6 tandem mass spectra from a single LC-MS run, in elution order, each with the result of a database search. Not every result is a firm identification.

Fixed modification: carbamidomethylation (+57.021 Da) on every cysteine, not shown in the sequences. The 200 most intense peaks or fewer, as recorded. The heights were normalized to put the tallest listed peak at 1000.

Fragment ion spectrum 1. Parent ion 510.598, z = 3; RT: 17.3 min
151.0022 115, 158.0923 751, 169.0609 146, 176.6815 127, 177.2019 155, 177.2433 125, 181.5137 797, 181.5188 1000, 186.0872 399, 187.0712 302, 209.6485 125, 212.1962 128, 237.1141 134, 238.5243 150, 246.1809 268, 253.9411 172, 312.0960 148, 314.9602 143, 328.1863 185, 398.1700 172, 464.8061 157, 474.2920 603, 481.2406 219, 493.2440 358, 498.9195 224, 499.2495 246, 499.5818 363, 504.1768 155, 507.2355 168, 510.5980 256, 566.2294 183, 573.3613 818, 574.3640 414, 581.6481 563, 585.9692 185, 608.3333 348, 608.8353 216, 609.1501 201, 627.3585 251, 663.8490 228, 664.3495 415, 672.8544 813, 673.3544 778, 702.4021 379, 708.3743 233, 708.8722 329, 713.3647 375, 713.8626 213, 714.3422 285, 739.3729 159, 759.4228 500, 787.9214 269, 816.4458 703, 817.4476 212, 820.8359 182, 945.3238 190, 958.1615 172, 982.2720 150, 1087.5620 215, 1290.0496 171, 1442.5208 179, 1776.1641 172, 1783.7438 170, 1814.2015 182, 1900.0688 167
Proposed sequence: NAEKAAEGGEVEVVK - almost certain
Modifications: none | Chemical formula: C64H108N18O25 | Monoisotopic mass: 1528.7733 Da
Peak assignments: {"246.1809": "y2", "474.2920": "y4", "573.3613": "y5", "702.4021": "y6", "759.4228": "y7", "816.4458": "y8", "1087.5620": "y11", "608.3333": "y12 2+", "672.8544": "y13 2+", "708.3743": "y14 2+", "186.0872": "b2", "714.3422": "b7", "663.8490": "y13-H2O 2+", "169.0609": "b2-NH3", "158.0923": "a2", "510.5980": "p 3+", "187.0712": "internal EG", "328.1863": "internal VEV", "574.3640": "y5 M+1", "608.8353": "y12 2+ M+1", "673.3544": "y13 2+ M+1", "708.8722": "y14 2+ M+1", "817.4476": "y8 M+1"}

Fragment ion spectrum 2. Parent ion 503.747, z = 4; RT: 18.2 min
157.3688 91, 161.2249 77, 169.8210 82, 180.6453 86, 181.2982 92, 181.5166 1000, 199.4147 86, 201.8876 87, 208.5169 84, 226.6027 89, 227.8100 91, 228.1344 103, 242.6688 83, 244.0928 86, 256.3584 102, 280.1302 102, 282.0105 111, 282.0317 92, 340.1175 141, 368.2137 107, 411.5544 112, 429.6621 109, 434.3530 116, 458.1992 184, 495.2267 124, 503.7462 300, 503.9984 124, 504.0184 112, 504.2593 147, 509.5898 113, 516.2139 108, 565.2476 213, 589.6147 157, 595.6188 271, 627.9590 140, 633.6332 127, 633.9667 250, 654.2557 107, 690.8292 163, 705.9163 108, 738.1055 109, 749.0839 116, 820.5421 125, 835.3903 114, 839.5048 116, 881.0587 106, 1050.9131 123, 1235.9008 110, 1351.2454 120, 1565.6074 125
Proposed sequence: LNEEGKLVVDSDNDHTAR - highly likely
Modifications: none | Chemical formula: C82H134N26O33 | Monoisotopic mass: 2010.9607 Da | Protein match: Uncharacterized protein (CHLRE_10g447900v5, A0A2K3DAZ0) | Protein positions: 69-86
Peak assignments: {"458.1992": "y8 2+", "565.2476": "y10 2+", "509.5898": "y14 3+", "595.6188": "y16 3+", "633.6332": "y17 3+", "228.1344": "b2", "589.6147": "b16 3+", "503.7462": "p 4+", "503.9984": "p 4+ M+1", "633.9667": "y17 3+ M+1"}

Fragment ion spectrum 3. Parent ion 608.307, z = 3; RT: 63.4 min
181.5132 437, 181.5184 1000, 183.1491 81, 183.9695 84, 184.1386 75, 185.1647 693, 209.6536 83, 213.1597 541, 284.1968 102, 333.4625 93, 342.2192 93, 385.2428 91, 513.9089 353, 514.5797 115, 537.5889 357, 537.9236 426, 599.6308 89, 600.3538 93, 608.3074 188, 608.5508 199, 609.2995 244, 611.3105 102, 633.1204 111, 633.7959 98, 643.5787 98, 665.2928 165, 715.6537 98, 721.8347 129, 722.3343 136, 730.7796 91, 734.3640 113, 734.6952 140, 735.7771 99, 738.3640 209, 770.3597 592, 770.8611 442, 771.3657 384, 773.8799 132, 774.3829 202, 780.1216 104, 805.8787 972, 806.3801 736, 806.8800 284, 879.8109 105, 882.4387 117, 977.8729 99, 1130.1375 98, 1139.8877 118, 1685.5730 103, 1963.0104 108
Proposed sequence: LVAPLM[+15.9949]DWAEKEYGGK - highly likely
Modifications: oxidation on M6 | Chemical formula: C83H127N19O25S | Monoisotopic mass: 1821.8971 Da | Protein match: Thioredoxin x (TRXx, Q84XR9) | Protein positions: 70-85
Peak assignments: {"665.2928": "y11 2+", "721.8347": "y12 2+", "770.3597": "y13 2+", "513.9089": "y13 3+", "805.8787": "y14 2+", "537.5889": "y14 3+", "213.1597": "b2", "284.1968": "b3", "738.3640": "y13-CH4SO 2+", "773.8799": "y14-CH4SO 2+", "185.1647": "a2", "608.3074": "p 3+", "537.9236": "y14 3+ M+1", "722.3343": "y12 2+ M+1", "770.8611": "y13 2+ M+1", "771.3657": "y13 2+ M+2", "774.3829": "y14-CH4SO 2+ M+1", "806.3801": "y14 2+ M+1", "806.8800": "y14 2+ M+2"}

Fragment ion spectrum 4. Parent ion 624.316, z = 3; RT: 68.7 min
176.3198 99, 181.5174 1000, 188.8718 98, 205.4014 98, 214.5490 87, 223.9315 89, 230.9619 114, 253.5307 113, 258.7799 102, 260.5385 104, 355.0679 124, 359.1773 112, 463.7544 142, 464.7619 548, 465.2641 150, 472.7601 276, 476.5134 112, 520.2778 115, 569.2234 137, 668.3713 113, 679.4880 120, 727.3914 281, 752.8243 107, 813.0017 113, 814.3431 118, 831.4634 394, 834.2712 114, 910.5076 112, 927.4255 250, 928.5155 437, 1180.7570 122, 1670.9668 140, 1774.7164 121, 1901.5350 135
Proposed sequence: EM[+15.9949]FDKYIPPTLLEMK - about even
Peak assignments: {"520.2778": "y4", "831.4634": "y7", "928.5155": "y8", "464.7619": "y8 2+", "910.5076": "y8-H2O", "465.2641": "y8 2+ M+1"}

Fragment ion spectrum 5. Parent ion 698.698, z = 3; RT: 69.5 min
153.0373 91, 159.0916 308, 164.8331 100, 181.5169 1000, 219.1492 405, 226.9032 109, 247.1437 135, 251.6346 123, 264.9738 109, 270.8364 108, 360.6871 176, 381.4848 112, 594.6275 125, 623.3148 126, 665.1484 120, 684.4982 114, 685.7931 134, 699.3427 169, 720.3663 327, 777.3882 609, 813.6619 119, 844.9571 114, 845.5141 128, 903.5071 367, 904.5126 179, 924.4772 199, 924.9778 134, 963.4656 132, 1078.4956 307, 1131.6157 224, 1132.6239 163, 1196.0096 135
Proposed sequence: VFGFKPNLIDWGPNFQSK - highly likely
Modifications: none | Chemical formula: C101H144N24O25 | Monoisotopic mass: 2093.0734 Da
Peak assignments: {"623.3148": "y5", "720.3663": "y6", "360.6871": "y6 2+", "777.3882": "y7", "963.4656": "y8", "1078.4956": "y9", "924.4772": "y16 2+", "247.1437": "b2", "903.5071": "b8", "1131.6157": "b10", "219.1492": "a2", "159.0916": "Imm-W", "904.5126": "b8 M+1", "924.9778": "y16 2+ M+1", "1132.6239": "b10 M+1"}

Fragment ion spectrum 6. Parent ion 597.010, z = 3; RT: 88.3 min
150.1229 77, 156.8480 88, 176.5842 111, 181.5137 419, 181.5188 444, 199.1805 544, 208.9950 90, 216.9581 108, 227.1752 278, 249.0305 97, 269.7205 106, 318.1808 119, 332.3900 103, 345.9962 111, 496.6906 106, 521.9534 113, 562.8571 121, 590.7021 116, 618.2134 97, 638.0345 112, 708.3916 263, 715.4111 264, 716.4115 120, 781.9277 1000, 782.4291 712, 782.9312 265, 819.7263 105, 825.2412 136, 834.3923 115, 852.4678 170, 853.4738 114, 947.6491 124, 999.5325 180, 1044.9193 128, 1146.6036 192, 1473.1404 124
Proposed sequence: LLFGLVFFHALVQER - highly likely
Modifications: none | Chemical formula: C88H133N21O19 | Monoisotopic mass: 1788.0087 Da | Protein match: AAA+ ATPase domain-containing protein (CHLRE_16g685450v5, A0A2K3CUR8) | Protein positions: 3751-3765
Peak assignments: {"715.4111": "y6", "852.4678": "y7", "999.5325": "y8", "1146.6036": "y9", "708.3916": "y12 2+", "781.9277": "y13 2+", "227.1752": "b2", "199.1805": "a2", "318.1808": "internal LFG", "716.4115": "y6 M+1", "782.4291": "y13 2+ M+1", "782.9312": "y13 2+ M+2", "853.4738": "y7 M+1"}

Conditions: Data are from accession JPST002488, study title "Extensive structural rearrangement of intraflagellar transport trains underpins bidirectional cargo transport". The sample comes from Chlamydomonas reinhardtii. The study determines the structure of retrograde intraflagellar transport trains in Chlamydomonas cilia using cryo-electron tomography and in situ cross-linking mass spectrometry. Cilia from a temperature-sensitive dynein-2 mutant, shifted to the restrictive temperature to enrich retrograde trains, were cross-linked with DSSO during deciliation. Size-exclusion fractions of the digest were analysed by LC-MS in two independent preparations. Sample conditions: strain: CC-4422 (dhc1b-3, mt+); genotype: dhc1b-3 temperature-sensitive dynein-2 heavy chain mutant; material: cilia; treatment: 34 °C for 10 hours, in situ DSSO cross-linking; medium: Tris-acetate-phosphate (TAP); extract: DSSO cross-linked peptides, size exclusion chromatography fraction; fraction: SEC C4. Proteins were cut into peptides with trypsin. The data come from Orbitrap Eclipse.